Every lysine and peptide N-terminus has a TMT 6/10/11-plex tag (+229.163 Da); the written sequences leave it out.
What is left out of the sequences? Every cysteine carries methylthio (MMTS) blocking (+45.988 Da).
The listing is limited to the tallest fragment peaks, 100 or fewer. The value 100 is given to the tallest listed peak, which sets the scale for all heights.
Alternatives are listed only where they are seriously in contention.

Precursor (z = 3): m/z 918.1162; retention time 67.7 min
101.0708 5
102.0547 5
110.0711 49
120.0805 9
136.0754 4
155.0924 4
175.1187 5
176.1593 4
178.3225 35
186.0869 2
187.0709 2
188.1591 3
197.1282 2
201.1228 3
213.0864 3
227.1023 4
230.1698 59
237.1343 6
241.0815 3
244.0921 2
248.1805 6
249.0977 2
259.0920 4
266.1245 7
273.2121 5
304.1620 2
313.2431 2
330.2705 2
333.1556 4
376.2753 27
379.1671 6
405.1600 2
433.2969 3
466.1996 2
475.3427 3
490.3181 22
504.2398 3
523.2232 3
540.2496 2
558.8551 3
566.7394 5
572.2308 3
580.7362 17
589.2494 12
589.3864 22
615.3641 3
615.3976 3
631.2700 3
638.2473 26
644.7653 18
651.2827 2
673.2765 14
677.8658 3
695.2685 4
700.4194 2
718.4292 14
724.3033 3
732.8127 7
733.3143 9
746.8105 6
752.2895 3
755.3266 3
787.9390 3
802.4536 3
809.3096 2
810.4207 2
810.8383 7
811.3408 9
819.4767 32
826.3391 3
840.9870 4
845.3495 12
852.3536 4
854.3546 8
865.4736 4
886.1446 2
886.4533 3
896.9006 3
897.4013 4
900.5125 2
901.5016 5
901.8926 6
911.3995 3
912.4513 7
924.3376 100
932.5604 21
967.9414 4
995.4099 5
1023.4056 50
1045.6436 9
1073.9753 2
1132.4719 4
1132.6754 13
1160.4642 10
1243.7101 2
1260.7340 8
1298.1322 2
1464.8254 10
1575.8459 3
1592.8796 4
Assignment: CSGN[Deamidated]GGGDVHQGFQSLLTEVNK
Reliability: 99%
Alternatives: -
Monoisotopic mass: 2751.3362 Da; Mass error: -3.4 ppm; Precursor neutral mass: 2751.327 Da
Fragment matches: y1 (376.28) | y2 (490.32) | y3 (589.39) | y4 (718.43) | y5 (819.48) | y6 (932.56) | y7 (1045.64) | y8 (1132.68) | y9 (1260.73) | y11 (1464.83) | y12 (1592.88) | y13^2 (865.47) | b1 (379.17) | b2 (466.20) | b3 (523.22) | b4 (638.25) | b5 (695.27) | b6 (752.29) | b7 (809.31) | b8 (924.34) | b9 (1023.41) | b10 (1160.46) | b10^2 (580.74) | b11^2 (644.77) | b12^2 (673.28) | b13^2 (746.81) | b14^2 (810.84) | b15^2 (854.35) | y4-H2O (700.42) | y5-NH3 (802.45) | y9-NH3 (1243.71) | y12-NH3 (1575.85) | y12-H2O^2 (787.94) | b15-H2O^2 (845.35) | b16-H2O^2 (901.89) | b19-NH3^2 (1073.98) | a9 (995.41) | a10 (1132.47) | parent-NH3^3 (912.45) | int QG (186.09) | int SL (201.12) | int VH (237.13) | int HQ (266.12) | int QGF (333.16) | imm. Q (101.07) | imm. E (102.05) | imm. H (110.07) | imm. F (120.08) | tag ion (230.17) | b14^2 iso1 (811.34)

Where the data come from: Organism(s): Mus musculus. Experimental condition: strain: C57BL/6J; material: quadriceps muscle; extract: TiO2 phosphopeptide enrichment (acetyl-lysine flow-through); sex: female; mixed groups: young, aged, aged + Corylin, pooled reference. Cleaved with trypsin. Instrument used: Orbitrap Fusion Lumos.